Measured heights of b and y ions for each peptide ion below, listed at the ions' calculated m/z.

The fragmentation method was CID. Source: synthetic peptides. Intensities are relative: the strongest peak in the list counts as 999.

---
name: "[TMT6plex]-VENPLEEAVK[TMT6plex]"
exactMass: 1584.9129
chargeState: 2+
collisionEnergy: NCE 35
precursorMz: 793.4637
mass: [329.239, 376.276, 458.281, 459.279, 475.344, 507.805, 546.381, 572.324, 629.348, 669.377, 675.424, 782.461, 804.466, 911.504, 917.551, 1014.603, 1040.546, 1111.583, 1128.646, 1210.652, 1257.689]
ab: [280, 619, 639, 140, 240, 20, 450, 819, 20, 130, 450, 150, 180, 410, 120, 999, 360, 410, 440, 320, 320]
ann: ["b1", "y1", "b2", "y6 2+", "y2", "y7 2+", "y3", "b3", "y9 2+", "b4", "y4", "b5", "y5", "b6", "y6", "y7", "b7", "b8", "y8", "b9", "y9"]

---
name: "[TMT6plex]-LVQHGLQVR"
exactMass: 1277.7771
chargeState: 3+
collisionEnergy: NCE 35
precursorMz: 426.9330
mass: [175.119, 274.187, 343.254, 354.224, 355.209, 382.734, 402.246, 439.276, 442.323, 468.772, 503.306, 515.330, 552.840, 570.381, 572.352, 707.440, 709.410]
ab: [40, 30, 50, 589, 509, 400, 190, 70, 200, 10, 160, 240, 80, 799, 999, 10, 130]
ann: ["y1", "y2", "b1", "b4 2+", "y6 2+", "b5 2+", "y3", "b6 2+", "b2", "y8 2+", "b7 2+", "y4", "b8 2+", "b3", "y5", "b4", "y6"]

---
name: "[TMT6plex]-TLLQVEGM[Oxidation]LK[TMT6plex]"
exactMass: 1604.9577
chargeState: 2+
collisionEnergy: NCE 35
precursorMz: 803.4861
mass: [376.276, 444.302, 557.386, 685.445, 693.417, 784.513, 822.459, 913.556, 921.528, 1049.586, 1162.670, 1230.697]
ab: [400, 400, 999, 599, 400, 599, 400, 799, 400, 400, 200, 200]
ann: ["y1", "b2", "b3", "b4", "y4", "b5", "y5", "b6", "y6", "y7", "y8", "b9"]

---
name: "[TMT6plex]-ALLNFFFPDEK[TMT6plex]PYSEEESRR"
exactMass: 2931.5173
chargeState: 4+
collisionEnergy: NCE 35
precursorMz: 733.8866
mass: [301.207, 338.672, 414.291, 446.710, 503.933, 527.375, 528.241, 547.295, 576.768, 585.290, 617.641, 641.418, 666.664, 676.337, 715.687, 755.397, 764.709, 788.487, 802.724, 819.918, 840.418, 877.431, 878.113, 891.006, 892.412, 920.142, 925.958, 935.555, 999.492, 1021.064, 1055.475, 1064.580, 1073.026, 1082.624, 1129.101, 1152.528, 1193.622, 1258.144, 1294.703]
ab: [20, 30, 40, 10, 80, 50, 20, 390, 30, 20, 420, 260, 490, 20, 270, 40, 40, 280, 20, 180, 20, 80, 50, 30, 10, 120, 999, 180, 260, 20, 10, 20, 90, 70, 10, 20, 10, 20, 50]
ann: ["b1", "y5 2+", "b2", "y7 2+", "y10 3+", "b3", "y8 2+", "y4", "y9 2+", "y12 3+", "y13 3+", "b4", "y14 3+", "y5", "y15 3+", "y10 2+", "y16 3+", "b5", "y17 3+", "y11 2+", "y18 3+", "y12 2+", "y19 3+", "b11 2+", "y7", "b19 3+", "y13 2+", "b6", "y14 2+", "b13 2+", "y8", "b14 2+", "y15 2+", "b7", "b15 2+", "y9", "b16 2+", "b17 2+", "b9"]

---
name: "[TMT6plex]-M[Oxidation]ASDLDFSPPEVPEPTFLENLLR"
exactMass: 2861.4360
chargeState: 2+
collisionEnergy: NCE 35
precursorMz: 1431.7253
mass: [515.330, 650.302, 757.457, 878.413, 1025.481, 1102.625, 1112.513, 1328.721, 1435.661, 1534.730, 1556.832, 1653.885, 1750.937, 1760.825, 1837.969, 1985.038]
ab: [61, 91, 30, 303, 182, 484, 515, 969, 61, 151, 61, 91, 999, 61, 182, 424]
ann: ["y4", "b4", "y6", "b6", "b7", "y9", "b8", "y11", "b11", "b12", "y13", "y14", "y15", "b14", "y16", "y17"]

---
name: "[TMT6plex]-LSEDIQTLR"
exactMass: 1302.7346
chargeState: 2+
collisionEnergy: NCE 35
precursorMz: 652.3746
mass: [288.203, 315.700, 343.254, 389.251, 430.286, 517.309, 559.329, 630.393, 674.356, 745.420, 787.440, 874.463, 915.498, 961.495, 1016.546, 1129.630]
ab: [10, 40, 80, 10, 30, 30, 70, 999, 859, 80, 120, 30, 110, 210, 70, 60]
ann: ["y2", "y5 2+", "b1", "y3", "b2", "y4", "b3", "y5", "b4", "y6", "b5", "y7", "b6", "y8", "b7", "b8"]

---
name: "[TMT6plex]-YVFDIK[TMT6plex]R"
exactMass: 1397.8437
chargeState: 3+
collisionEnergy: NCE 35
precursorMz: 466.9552
mass: [175.119, 323.234, 380.748, 393.234, 454.282, 492.302, 503.816, 612.873, 639.370, 754.397]
ab: [100, 999, 10, 30, 20, 60, 30, 300, 20, 519]
ann: ["y1", "y3 2+", "y4 2+", "b1", "y5 2+", "b2", "y6 2+", "b6 2+", "b3", "b4"]

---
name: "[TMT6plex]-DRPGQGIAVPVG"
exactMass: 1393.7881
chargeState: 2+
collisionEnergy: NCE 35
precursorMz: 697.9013
mass: [272.160, 345.197, 371.229, 420.730, 477.272, 501.298, 512.790, 562.325, 610.851, 660.385, 783.431, 894.504, 953.537, 1024.574, 1050.605, 1123.642]
ab: [200, 60, 20, 20, 70, 40, 539, 999, 170, 380, 20, 20, 40, 110, 70, 649]
ann: ["y3", "b1", "y4", "b6 2+", "b7 2+", "b2", "b8 2+", "b9 2+", "b10 2+", "b11 2+", "b5", "y10", "b7", "b8", "y11", "b9"]

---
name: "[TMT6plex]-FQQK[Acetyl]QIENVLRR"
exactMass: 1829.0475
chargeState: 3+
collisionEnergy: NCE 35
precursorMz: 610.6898
mass: [175.119, 222.656, 272.190, 329.211, 331.220, 377.239, 393.733, 402.234, 444.304, 450.275, 466.264, 505.297, 514.304, 522.806, 543.373, 587.327, 599.357, 633.356, 644.348, 657.415, 663.386, 693.883, 727.415, 786.458, 803.461, 828.475, 899.542, 931.520, 1027.601, 1044.604, 1173.646, 1287.689, 1386.758, 1499.842]
ab: [50, 20, 20, 370, 20, 70, 70, 519, 50, 70, 80, 150, 50, 90, 20, 20, 80, 300, 10, 50, 40, 120, 190, 60, 210, 999, 30, 210, 10, 50, 110, 10, 10, 20]
ann: ["y1", "y3 2+", "y4 2+", "y5 2+", "y2", "b1", "y6 2+", "b4 2+", "y3", "y7 2+", "b5 2+", "b2", "y8 2+", "b6 2+", "y4", "b7 2+", "y9 2+", "b3", "b8 2+", "y5", "y10 2+", "b9 2+", "y11 2+", "y6", "b4", "b11 2+", "y7", "b5", "y8", "b6", "b7", "b8", "b9", "b10"]